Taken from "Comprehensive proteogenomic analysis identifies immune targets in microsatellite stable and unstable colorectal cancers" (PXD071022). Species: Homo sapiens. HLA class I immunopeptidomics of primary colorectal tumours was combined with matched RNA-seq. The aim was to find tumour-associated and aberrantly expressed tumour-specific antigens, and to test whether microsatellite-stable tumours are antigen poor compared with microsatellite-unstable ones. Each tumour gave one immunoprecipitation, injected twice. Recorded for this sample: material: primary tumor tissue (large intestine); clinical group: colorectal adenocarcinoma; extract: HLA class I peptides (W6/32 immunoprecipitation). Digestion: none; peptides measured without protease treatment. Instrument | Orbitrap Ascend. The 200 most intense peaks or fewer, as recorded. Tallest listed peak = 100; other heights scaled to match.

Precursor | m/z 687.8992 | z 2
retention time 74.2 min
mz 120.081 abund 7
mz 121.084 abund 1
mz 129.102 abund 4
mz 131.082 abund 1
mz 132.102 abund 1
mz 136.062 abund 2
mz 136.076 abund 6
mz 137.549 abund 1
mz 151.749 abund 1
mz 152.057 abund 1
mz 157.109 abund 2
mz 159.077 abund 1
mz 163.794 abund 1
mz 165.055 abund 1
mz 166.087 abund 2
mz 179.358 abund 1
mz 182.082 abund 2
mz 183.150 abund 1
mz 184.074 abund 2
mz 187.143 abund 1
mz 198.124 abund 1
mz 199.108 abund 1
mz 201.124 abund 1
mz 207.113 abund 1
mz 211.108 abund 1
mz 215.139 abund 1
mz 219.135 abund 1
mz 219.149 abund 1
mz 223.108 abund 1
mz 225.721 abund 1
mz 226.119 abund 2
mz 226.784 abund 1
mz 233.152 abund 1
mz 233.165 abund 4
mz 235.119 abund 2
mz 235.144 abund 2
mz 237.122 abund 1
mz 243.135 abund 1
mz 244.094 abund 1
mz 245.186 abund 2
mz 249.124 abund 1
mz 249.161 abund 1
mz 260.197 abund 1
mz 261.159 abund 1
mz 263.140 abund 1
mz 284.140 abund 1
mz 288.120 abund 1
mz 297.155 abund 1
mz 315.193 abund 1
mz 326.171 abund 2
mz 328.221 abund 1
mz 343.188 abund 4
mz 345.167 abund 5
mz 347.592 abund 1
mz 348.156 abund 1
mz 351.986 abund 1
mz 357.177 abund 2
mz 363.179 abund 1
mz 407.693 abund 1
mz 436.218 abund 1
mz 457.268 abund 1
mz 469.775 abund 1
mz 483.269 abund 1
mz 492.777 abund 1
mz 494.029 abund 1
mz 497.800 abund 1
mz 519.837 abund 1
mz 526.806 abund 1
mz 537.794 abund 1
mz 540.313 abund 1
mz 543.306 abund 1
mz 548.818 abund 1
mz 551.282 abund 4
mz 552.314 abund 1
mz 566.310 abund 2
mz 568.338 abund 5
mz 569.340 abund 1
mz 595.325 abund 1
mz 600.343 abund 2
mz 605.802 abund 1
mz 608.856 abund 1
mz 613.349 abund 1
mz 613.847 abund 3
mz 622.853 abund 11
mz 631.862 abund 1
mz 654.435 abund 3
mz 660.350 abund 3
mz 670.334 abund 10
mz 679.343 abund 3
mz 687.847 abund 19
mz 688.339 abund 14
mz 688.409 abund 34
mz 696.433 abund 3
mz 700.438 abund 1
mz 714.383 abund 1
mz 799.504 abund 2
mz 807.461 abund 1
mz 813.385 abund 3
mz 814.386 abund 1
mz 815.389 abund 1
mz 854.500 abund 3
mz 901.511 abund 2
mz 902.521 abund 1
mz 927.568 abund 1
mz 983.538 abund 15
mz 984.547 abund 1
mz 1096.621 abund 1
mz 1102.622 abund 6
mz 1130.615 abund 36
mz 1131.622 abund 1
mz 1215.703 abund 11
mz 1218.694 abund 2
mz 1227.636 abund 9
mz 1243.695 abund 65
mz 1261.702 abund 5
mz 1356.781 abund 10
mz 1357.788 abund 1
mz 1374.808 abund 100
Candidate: RWPKKSAEFLL (99%)
Chemical formula: C66H103N17O15; Error: +1.4 ppm; Intensity explained: 33%; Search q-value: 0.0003; Taxon: Homo sapiens; Precursor neutral mass: 1373.784 Da
Fragment matches: 132.10 y1+; 245.19 y2+; 807.46 y7+; 1218.69 y10+; 343.19 b2+; 568.34 b4+; 696.43 b5+; 854.50 b7+; 983.54 b8+; 1130.62 b9+; 1243.70 b10+; 483.27 b8-H2O++; 613.35 b10-H2O++; 315.19 a2+; 1102.62 a9+; 1215.70 a10+; 288.12 int(SAE); 348.16 int(AEF); 120.08 imm(F); 121.08 imm(F) M+1; 569.34 b4+ M+1; 984.55 b8+ M+1; 1131.62 b9+ M+1